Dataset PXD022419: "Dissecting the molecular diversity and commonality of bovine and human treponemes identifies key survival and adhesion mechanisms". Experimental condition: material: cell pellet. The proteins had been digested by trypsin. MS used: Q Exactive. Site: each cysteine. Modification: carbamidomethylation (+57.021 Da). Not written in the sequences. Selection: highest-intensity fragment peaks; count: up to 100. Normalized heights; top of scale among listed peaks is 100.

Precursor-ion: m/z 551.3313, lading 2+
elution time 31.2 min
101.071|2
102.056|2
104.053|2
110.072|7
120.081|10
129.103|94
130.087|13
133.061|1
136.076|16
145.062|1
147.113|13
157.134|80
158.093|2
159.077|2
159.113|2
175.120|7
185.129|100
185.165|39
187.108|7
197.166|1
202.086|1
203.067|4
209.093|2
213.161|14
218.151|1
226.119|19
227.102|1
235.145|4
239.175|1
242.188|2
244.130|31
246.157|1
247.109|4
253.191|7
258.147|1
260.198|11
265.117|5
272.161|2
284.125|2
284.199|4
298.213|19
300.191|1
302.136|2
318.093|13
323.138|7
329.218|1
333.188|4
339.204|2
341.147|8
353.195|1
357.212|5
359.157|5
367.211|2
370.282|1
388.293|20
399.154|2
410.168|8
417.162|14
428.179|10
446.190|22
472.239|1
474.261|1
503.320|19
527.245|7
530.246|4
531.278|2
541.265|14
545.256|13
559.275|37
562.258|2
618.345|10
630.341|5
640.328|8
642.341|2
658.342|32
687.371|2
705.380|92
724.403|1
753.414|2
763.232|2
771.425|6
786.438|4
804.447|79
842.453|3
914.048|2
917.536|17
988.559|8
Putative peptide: LAIVSDDKIK
Certainty: very strong
Alternative assignments: -
Modified residues: none; Calculated mass: 1100.6441 Da; Error: +3.6 ppm; Explained intensity: 71%; Bonds covered: 8 of 9; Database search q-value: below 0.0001; Protein match: Protein translocase subunit SecD (secD, A0AA87NUB8); Position in protein: 345-354; Order not shown by the fragments: L1-A2
Labelled peaks:
- y1, 147.113
- y2, 260.198
- y3, 388.293
- y4, 503.320
- y5, 618.345
- y6, 705.380
- y6++, 353.195
- y7, 804.447
- y8, 917.536
- b2, 185.129
- b3, 298.213
- y1-H2O, 129.103
- y1-NH3, 130.087
- y2-H2O, 242.188
- y3-H2O, 370.282
- y6-H2O, 687.371
- y7-H2O, 786.438
- a2, 157.134
- int. VS-CO, 159.113
- int. IV-CO, 185.165
- int. VS, 187.108
- int. SD, 203.067
- int. IV, 213.161
- int. DK, 244.130
- int. VSD-H2O, 284.125
- int. AIV, 284.199
- int. IVS, 300.191
- int. VSD, 302.136
- int. SDD, 318.093
- int. DKI, 357.212
- int. DDK, 359.157
- int. VSDD, 417.162
- int. SDDK, 446.190
- int. DDKI, 472.239